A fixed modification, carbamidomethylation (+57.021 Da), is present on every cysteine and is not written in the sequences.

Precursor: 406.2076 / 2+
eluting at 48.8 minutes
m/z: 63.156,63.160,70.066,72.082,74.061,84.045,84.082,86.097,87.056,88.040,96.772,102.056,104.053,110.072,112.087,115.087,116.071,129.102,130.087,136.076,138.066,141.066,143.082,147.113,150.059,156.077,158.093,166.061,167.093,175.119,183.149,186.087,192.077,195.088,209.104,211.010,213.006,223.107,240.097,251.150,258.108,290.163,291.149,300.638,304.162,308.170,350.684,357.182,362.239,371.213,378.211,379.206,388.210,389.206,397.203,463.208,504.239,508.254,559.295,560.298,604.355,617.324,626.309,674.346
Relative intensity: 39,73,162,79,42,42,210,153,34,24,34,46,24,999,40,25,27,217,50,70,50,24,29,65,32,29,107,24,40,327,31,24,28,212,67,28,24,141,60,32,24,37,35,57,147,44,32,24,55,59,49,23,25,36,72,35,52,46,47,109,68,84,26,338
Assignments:
- 175.12: y1
- 304.16: y2
- 504.24: y4
- 617.32: y5
- 674.35: y6
- 195.09: b2
- 308.17: b3
- 379.21: b4
- 508.25: b5
- 158.09: y1-17
- 290.16: b3-18
- 167.09: a2
- 397.20: precursor-18^2+
- 84.05: immonium E-18
- 86.10: immonium L/I
- 102.06: immonium E
- 110.07: immonium H
- 112.09: immonium R-17
Peptide call: HGIAEER
Match probability: 99%
Could also be: none found
Calculated monoisotopic mass: 810.3984 Da
Error: +2.7 ppm
Share of listed intensity explained: 53%
Bond coverage: 6 of 6
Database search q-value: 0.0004
Observed mass: 810.401 Da
Residues whose order the peaks leave open: none

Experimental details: The protease used was trypsin. These are HCD spectra acquired on Q Exactive.